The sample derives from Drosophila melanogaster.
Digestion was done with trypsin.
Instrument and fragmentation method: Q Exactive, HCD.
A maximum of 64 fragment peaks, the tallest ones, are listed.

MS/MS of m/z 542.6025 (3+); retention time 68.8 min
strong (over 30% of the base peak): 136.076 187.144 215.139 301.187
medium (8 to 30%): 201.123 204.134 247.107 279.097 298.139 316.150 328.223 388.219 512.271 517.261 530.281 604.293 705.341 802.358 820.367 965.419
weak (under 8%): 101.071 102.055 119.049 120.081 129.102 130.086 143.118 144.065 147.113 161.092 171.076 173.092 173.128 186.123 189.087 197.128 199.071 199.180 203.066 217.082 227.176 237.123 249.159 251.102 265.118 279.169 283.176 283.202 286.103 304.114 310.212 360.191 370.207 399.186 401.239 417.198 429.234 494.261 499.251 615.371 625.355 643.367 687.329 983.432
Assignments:
y1 +K: 147.113
y2 +G: 204.134
y3 +P: 301.187
y4 +S: 388.219
y5 +E: 517.261
y6 +S: 604.293
y7 +T: 705.341
y8 +D: 820.367
y9 +Y: 983.432
b2 +TL: 215.139
b3 +L: 328.223
b5 +SD: 530.281
b6 +I: 643.367
y1-H2O: 129.102
y1-NH3: 130.086
y2-H2O: 186.123
y3-H2O: 283.176
y4-H2O: 370.207
y5-H2O: 499.251
y7-H2O: 687.329
y8-H2O: 802.358
y9-H2O: 965.419
b2-H2O: 197.128
b3-H2O: 310.212
b5-H2O: 512.271
b6-H2O: 625.355
a2: 187.144
a6: 615.371
internal-TS-CO: 161.092
internal-TS-H2O: 171.076
internal-LS-CO: 173.128
internal-TS: 189.087
internal-DT-H2O: 199.071
internal-LL-CO: 199.180
internal-LS: 201.123
internal-SD: 203.066
internal-DT: 217.082
internal-LL: 227.176
internal-YD-CO: 251.102
internal-YD: 279.097
internal-DTS-H2O: 286.103
internal-LSD-H2O: 298.139
internal-DTS: 304.114
internal-LSD: 316.150
internal-LLSD: 429.234
imm E: 102.055
imm Y: 136.076
Best match: TLLSDIYDTSESPGK
Assignment confidence: firm
Modifications: none | Calculated mass: 1624.7832 Da | Share of listed intensity explained: 90%